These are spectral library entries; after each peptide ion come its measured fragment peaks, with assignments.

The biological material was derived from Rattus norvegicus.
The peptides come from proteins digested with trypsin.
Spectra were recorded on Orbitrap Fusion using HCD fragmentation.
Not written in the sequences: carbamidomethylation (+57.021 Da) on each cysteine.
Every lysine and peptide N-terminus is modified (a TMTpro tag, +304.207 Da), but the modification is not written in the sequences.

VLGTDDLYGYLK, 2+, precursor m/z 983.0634
136.076 -> 8 immonium Y,
173.150 -> 4,
173.500 -> 9,
175.156 -> 2,
179.170 -> 3,
222.157 -> 2,
230.170 -> 32,
232.177 -> 5,
233.180 -> 12,
248.194 -> 4,
304.231 -> 4,
305.215 -> 44 tag ion,
332.109 -> 2 int. TDD,
375.284 -> 2,
376.288 -> 47 a1+,
384.155 -> 2 int. YGY,
388.288 -> 7,
389.131 -> 2 int. GTDD,
403.281 -> 3,
404.283 -> 100 b1+,
450.317 -> 2,
451.320 -> 71 y1+,
480.282 -> 2,
484.204 -> 5,
489.372 -> 4 a2+,
502.214 -> 7,
517.367 -> 38 b2+,
564.404 -> 34 y2+,
574.388 -> 13 b3+,
587.302 -> 2,
597.289 -> 2,
615.298 -> 2,
620.256 -> 2,
647.441 -> 3 a4+,
665.278 -> 2,
675.436 -> 8 b4+,
692.461 -> 2,
727.467 -> 17 y3+,
784.489 -> 42 y4+,
790.463 -> 18 b5+,
833.505 -> 2,
905.490 -> 49 b6+,
947.552 -> 18 y5+,
974.056 -> 4 prec-H2O++,
990.579 -> 4 a7+,
1018.574 -> 23 b7+,
1060.635 -> 14 y6+,
1153.643 -> 6 a8+,
1175.663 -> 7 y7+,
1181.637 -> 13 b8+,
1238.658 -> 11 b9+,
1290.690 -> 4 y8+,
1373.727 -> 4 y9-H2O+,
1391.740 -> 3 y9+,
1401.723 -> 10 b10+,
1448.758 -> 7 y10+,
1514.807 -> 5 b11+,
1561.844 -> 6 y11+,
1660.913 -> 2,
1735.947 -> 2,
1803.984 -> 4,
1804.983 -> 7,
1807.992 -> 6,
1810.000 -> 10
Probability: 99%

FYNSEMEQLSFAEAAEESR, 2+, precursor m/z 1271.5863
120.081 -> 9 immonium F,
138.055 -> 7,
158.092 -> 7 y1-NH3+,
173.499 -> 100,
175.119 -> 27 y1+,
201.087 -> 10 int. AE,
230.170 -> 34,
232.177 -> 10,
233.181 -> 12,
240.098 -> 6,
245.125 -> 6 y2-NH3+,
262.151 -> 60 y2+,
288.203 -> 7,
305.215 -> 51 tag ion,
388.288 -> 6,
391.194 -> 27 y3+,
415.328 -> 6,
418.298 -> 6,
424.288 -> 47 a1+,
452.283 -> 88 b1+,
471.186 -> 6,
520.236 -> 15 y4+,
538.757 -> 6,
576.334 -> 6,
587.350 -> 6 a2+,
591.274 -> 11 y5+,
603.275 -> 7,
615.346 -> 31 b2+,
662.310 -> 61 y6+,
701.393 -> 9 a3+,
723.848 -> 8,
729.389 -> 33 b3+,
738.187 -> 7,
752.065 -> 6,
791.355 -> 15 y7+,
795.965 -> 6,
804.365 -> 6,
816.422 -> 17 b4+,
862.390 -> 31 y8+,
917.469 -> 9 a5+,
945.464 -> 35 b5+,
1009.458 -> 20 y9+,
1076.505 -> 16 b6+,
1096.490 -> 31 y10+,
1191.563 -> 7 y11-H2O+,
1205.546 -> 27 b7+,
1209.576 -> 19 y11+,
1241.199 -> 6,
1253.596 -> 6,
1262.582 -> 15 prec-H2O++,
1333.608 -> 15 b8+,
1337.630 -> 18 y12+,
1353.156 -> 6,
1426.056 -> 6,
1446.685 -> 9 b9+,
1466.062 -> 6,
1466.677 -> 17 y13+,
1509.158 -> 6,
1545.734 -> 7,
1595.227 -> 6,
1597.713 -> 22 y14+,
1737.461 -> 6,
1813.786 -> 8 y16+,
1927.832 -> 11 y17+
Probability: 99%

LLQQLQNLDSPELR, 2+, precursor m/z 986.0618
136.076 -> 5,
158.092 -> 5 y1-NH3+,
173.498 -> 6,
173.503 -> 3,
175.119 -> 27 y1+,
227.103 -> 6 int. PE,
230.170 -> 12,
232.177 -> 4,
233.180 -> 7,
242.150 -> 4 int. LQ,
271.176 -> 6 y2-NH3+,
288.203 -> 34 y2+,
304.231 -> 4,
305.214 -> 22 tag ion,
314.135 -> 6 int. SPE,
353.182 -> 3,
370.209 -> 4 int. LQQ,
390.304 -> 28 a1+,
418.299 -> 62 b1+,
451.320 -> 8,
497.272 -> 8 y4-NH3+,
503.388 -> 3 a2+,
514.299 -> 14 y4+,
531.383 -> 24 b2+,
571.320 -> 3,
583.320 -> 4 y5-H2O+,
584.304 -> 5 y5-NH3+,
592.363 -> 5,
601.330 -> 100 y5+,
659.441 -> 16 b3+,
676.468 -> 4,
716.357 -> 6 y6+,
759.505 -> 4 a4+,
787.499 -> 15 b4+,
829.442 -> 4 y7+,
871.522 -> 3,
900.584 -> 8 b5+,
943.484 -> 6 y8+,
978.052 -> 12,
1028.643 -> 4 b6+,
1029.645 -> 6,
1071.544 -> 5 y9+,
1072.546 -> 6 y9+ 13C,
1142.684 -> 4 b7+,
1184.626 -> 5 y10+,
1185.630 -> 7,
1296.664 -> 3,
1312.684 -> 4 y11+,
1313.690 -> 6 y11+ 13C,
1370.796 -> 4 b9+,
1371.799 -> 7,
1424.721 -> 4,
1440.744 -> 4 y12+,
1441.747 -> 11,
1553.828 -> 3 y13+,
1554.831 -> 13,
1667.912 -> 3,
1742.958 -> 3,
1794.963 -> 3,
1797.979 -> 3,
1810.987 -> 10,
1811.985 -> 16,
1814.996 -> 13,
1817.004 -> 20
Probability: 99%